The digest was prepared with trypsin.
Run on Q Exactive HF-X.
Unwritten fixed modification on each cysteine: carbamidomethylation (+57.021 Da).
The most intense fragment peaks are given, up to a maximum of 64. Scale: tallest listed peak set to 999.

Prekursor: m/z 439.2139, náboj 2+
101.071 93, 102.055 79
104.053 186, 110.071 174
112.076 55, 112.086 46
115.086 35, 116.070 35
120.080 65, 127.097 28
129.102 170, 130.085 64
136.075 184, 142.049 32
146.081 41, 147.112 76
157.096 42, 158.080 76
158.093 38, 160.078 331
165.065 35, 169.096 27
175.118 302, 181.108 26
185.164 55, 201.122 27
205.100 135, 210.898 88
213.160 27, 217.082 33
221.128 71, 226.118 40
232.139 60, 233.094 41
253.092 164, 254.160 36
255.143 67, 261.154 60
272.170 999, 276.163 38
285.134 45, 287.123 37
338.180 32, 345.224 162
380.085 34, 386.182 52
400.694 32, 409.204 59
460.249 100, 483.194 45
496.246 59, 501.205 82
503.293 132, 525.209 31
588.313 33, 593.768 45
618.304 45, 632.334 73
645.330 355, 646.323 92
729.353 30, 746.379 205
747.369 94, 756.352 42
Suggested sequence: MTGQDIGR, 99%
Chemical formula: C34H60N12O13S
Monoisotopic mass: 876.4124 Da
Error: +1.0 ppm
Share of listed intensity explained: 29%
Backbone bonds with an ion: 7 of 7
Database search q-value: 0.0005
Fragment annotation: 645.33: y6+; 175.12: y1+; 746.38: y7+; 104.05: imm. M; 345.22: y3+; 205.10: a2+; 460.25: y4+; 101.07: imm. Q; 232.14: y2+; 112.09: imm. R-NH3; 233.09: b2+; 158.09: y1-NH3+; 588.31: y5+; 729.35: y7-NH3+